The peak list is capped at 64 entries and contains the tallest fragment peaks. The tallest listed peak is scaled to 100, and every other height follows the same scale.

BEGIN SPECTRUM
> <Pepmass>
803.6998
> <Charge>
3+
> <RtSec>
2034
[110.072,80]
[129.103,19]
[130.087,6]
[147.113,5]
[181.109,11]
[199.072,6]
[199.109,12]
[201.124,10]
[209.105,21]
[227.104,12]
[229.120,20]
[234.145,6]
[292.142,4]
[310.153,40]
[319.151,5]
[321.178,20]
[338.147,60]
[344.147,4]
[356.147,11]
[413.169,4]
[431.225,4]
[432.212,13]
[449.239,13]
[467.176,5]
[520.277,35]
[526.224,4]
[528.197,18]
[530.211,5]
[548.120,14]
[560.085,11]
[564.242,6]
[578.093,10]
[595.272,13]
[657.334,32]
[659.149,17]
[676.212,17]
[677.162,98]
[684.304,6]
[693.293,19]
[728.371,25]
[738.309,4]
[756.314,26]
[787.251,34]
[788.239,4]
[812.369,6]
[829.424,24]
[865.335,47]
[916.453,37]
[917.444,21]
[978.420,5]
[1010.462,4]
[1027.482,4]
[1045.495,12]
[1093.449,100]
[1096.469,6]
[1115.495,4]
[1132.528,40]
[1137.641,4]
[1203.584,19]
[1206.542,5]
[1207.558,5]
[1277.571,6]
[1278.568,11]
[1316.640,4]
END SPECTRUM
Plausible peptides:
- [Acetyl]-SAHPEEGDLDLASESTAHAQSSK | near certain, 99%
Mods: acetylation on the N-terminus; Elemental formula: C98H153N29O42; Theoretical neutral mass: 2408.0728 Da; Explained intensity: 69%; Bond coverage: 18 of 22; Precursor neutral mass: 2408.078 Da; Residues the ladder does not order: S1-H3, P4-E5, G7-D8
Annotated peaks: 147.113 y1; 234.145 y2; 321.178 y3; 449.239 y4; 520.277 y5; 657.334 y6; 728.371 y7; 829.424 y8; 916.453 y9; 1045.495 y10; 1132.528 y11; 1316.640 y13; 338.147 b3; 564.242 b5; 693.293 b6; 865.335 b8; 978.420 b9; 1093.449 b10; 1206.542 b11; 1277.571 b12; 129.103 y1-H2O; 130.087 y1-NH3; 431.225 y4-H2O; 432.212 y4-NH3; 1027.482 y10-H2O; 1115.495 y11-NH3; 310.153 a3; 181.109 int AH-CO; 199.109 int PE-CO; 201.124 int DL-CO; 209.105 int AH; 227.104 int PE; 229.120 int DL; 344.147 int DLD; 356.147 int PEE; 413.169 int PEEG; 528.197 int PEEGD; 110.072 immonium H

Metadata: Species of origin: Homo sapiens. The method of fragmentation was HCD.